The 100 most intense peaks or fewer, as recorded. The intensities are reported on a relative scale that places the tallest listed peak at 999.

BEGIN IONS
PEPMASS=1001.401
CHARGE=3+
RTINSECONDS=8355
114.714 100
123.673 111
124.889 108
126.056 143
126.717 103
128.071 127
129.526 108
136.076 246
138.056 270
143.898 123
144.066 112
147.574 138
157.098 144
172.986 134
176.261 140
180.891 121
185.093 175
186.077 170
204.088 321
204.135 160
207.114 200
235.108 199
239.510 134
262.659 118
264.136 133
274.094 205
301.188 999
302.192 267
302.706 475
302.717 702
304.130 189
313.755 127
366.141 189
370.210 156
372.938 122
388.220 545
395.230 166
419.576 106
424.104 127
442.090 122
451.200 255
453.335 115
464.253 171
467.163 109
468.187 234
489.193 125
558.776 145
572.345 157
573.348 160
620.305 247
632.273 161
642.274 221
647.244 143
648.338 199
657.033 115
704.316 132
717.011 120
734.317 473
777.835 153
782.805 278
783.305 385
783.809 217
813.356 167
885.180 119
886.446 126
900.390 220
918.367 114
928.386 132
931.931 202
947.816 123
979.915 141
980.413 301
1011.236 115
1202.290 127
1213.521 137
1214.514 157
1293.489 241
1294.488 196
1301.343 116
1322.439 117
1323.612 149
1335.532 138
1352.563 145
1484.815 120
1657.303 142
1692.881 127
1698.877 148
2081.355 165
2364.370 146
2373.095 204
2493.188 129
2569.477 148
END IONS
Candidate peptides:
- AYSYFAS(ph)SSPPLSPSSPS(ph)ESPTFS(ph)PGK, probability 55%
- AYSYFASSS(ph)PPLSPSSPS(ph)ESPT(ph)FSPGK, probability 15%
- AYSYFAS(ph)SSPPLSPSSPS(ph)ESPT(ph)FSPGK, probability 5%
Localization is not certain.
Fragment ions, assuming the first: 136.076 imm(Y) | 204.135 y2 | 207.114 a2 | 235.108 b2 | 301.188 y3 | 302.192 y3 iso1 | 304.130 b3-H2O | 370.210 y4-H3PO4 | 395.230 int SPPL | 468.187 y4 | 632.273 b5 | 647.244 y11++ | 782.805 y14++ | 783.305 y14++ iso1 | 783.809 y14++ iso2 | 813.356 y7 | 900.390 y8 | 979.915 y18++ | 980.413 y18++ iso1 | 1293.489 y11 | 1294.488 y11 iso1

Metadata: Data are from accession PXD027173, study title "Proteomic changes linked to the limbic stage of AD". Material from Homo sapiens was analysed. Proteins were digested with trypsin. Acquisition details: instrument Q Exactive HF, fragmentation HCD.